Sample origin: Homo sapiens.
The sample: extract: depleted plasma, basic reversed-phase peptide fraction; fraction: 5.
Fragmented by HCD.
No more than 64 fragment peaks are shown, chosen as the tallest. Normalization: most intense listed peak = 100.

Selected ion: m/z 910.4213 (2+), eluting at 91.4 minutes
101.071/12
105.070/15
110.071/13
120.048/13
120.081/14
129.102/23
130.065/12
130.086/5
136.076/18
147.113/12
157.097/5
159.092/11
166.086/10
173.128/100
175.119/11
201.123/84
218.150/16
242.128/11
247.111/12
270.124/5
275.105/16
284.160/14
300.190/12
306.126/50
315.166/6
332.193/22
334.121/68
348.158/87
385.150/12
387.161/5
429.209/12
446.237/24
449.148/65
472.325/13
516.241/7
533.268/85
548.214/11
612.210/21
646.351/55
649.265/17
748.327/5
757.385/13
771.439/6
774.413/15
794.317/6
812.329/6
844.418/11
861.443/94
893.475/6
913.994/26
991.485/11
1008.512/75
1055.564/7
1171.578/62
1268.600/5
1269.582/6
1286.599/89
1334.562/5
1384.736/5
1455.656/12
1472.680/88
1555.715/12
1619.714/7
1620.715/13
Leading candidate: TVM[Oxidation]WDYFSQLSNNAK
Conf.: confident, 99%
Mods: oxidation on M3
Calculated monoisotopic mass: 1818.8247 Da
Intensity explained: 87%
Bonds covered: 13 of 14
Measured neutral mass: 1818.828 Da
Order taken from the database: T1-V2
What each peak is: y1 147.113 | y2 218.150 | y3 332.193 | y4 446.237 | y5 533.268 | y6 646.351 | y7 774.413 | y8 861.443 | y9 1008.512 | y10 1171.578 | y11 1286.599 | y12 1472.680 | y13 1619.714 | b2 201.123 | b3 348.158 | b5 649.265 | b6 812.329 | y1-18 129.102 | y1-17 130.086 | y3-17 315.166 | y4-17 429.209 | y5-17 516.241 | y7-17 757.385 | y8-17 844.418 | y9-17 991.485 | y11-18 1268.600 | y12-17 1455.656 | y13-64 1555.715 | b3-64 284.160 | b6-64 748.327 | b6-18 794.317 | a2 173.128 | int. VM[Oxidation] 247.111 | int. M[Oxidation]W-28 306.126 | int. M[Oxidation]W 334.121 | int. SNNA 387.161 | int. M[Oxidation]WD 449.148 | int. VM[Oxidation]WD 548.214 | int. M[Oxidation]WDY 612.210 | imm Q 101.071 | imm F 120.081 | imm Y 136.076 | imm W 159.092 | y13 isotope 1620.715